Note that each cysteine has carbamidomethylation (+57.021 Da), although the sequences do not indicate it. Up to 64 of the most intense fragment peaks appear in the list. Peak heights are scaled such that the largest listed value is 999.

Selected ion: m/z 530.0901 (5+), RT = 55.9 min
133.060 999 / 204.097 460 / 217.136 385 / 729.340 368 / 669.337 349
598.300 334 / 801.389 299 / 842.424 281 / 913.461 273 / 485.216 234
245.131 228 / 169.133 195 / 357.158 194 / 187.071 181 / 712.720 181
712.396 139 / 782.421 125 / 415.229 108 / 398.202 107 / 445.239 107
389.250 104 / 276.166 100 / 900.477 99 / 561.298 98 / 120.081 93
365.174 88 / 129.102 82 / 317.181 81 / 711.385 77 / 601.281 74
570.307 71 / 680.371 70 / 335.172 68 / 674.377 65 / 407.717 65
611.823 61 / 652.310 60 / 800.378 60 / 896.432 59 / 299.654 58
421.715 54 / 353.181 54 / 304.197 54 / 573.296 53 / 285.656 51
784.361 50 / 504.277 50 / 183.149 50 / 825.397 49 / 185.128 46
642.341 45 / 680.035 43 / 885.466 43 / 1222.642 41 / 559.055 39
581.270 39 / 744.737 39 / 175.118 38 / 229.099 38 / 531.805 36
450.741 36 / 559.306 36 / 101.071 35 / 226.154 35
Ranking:
* KASQPPLSDFPKKPPQPELGDLTR | 0.99
Molecular formula: C119H192N32O36; Precursor mass error: -1.4 ppm; Cleavages seen: 11 of 23; Source protein: PML-RARA-regulated adapter molecule 1 (PRAM1, Q96QH2); Position in protein: 272-295; Protein's organism: Homo sapiens; Residues the ladder does not order: K1-Q4, S8-K13, P14-Q16, P17-E18
Labelled peaks: 101.071 is immonium Q | 120.081 is immonium F | 175.118 is y1 | 276.166 is y2 | 389.250 is y3 | 398.202 is b4-NH3 | 415.229 is b4 | 450.741 is y8(2+) | 504.277 is y4 | 561.298 is y5 | 611.823 is y11(2+) | 642.341 is y17(3+) | 674.377 is y6 | 680.035 is y18(3+) | 680.371 is y18(3+) isotope | 744.737 is y20(3+) | 900.477 is y8 | 1222.642 is y11

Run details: Source organism: Homo sapiens. The sample: extract: whole proteome; method: triplex SILAC (light/medium/heavy), basic reversed-phase fractionation, Q Exactive; silac mix: light lenalidomide 1 uM, medium lenalidomide 10 uM, heavy DMSO; fraction: 09. Digested with trypsin. Precursor fragmentation: HCD.